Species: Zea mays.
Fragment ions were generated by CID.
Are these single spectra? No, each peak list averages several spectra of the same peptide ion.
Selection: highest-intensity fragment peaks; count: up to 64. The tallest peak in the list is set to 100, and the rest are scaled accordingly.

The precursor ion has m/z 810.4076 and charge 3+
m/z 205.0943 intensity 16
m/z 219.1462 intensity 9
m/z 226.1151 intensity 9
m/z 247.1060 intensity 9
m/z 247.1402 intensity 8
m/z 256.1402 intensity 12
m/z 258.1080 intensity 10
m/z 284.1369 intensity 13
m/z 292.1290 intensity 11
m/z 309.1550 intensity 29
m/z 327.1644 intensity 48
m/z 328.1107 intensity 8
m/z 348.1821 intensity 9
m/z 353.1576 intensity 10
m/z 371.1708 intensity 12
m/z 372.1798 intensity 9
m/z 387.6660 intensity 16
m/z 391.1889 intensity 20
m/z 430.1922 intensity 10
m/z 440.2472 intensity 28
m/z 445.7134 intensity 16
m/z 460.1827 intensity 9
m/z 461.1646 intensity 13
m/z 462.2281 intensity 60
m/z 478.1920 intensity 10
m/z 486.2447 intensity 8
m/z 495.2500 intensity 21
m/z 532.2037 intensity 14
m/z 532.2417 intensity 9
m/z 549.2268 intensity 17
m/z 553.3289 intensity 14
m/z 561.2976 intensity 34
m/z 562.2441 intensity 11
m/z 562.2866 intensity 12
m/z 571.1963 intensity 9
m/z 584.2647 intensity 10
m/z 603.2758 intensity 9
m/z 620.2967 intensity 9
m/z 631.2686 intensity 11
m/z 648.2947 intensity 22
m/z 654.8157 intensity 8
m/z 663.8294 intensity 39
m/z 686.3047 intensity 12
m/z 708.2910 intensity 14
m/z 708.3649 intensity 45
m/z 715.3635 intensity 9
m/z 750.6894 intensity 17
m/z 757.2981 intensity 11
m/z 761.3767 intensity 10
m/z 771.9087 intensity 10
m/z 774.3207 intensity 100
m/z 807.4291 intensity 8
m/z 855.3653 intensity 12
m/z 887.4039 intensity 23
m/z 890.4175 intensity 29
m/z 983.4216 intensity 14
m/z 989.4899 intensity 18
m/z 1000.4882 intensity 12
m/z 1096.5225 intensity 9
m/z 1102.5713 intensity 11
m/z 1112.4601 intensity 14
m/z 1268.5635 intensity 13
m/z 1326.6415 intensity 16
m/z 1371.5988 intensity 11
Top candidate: QYADAVIEVLPTQ(deam)LIPDDNEGK (99%)
Theoretical neutral mass: 2428.2010 Da
Labelled peaks: 562.2441 y5, 774.3207 y7, 387.6660 y7^2, 887.4039 y8, 1000.4882 y9, 292.1290 b2, 478.1920 b4, 549.2268 b5, 648.2947 b6, 761.3767 b7, 890.4175 b8, 989.4899 b9, 1102.5713 b10, 430.1922 y4-NH3, 757.2981 y7-NH3, 460.1827 b4-H2O, 461.1646 b4-NH3, 532.2037 b5-NH3, 631.2686 b6-NH3, 620.2967 a6, 258.1080 int(ADA), 328.1107 int(PDD), 571.1963 int(PDDNE)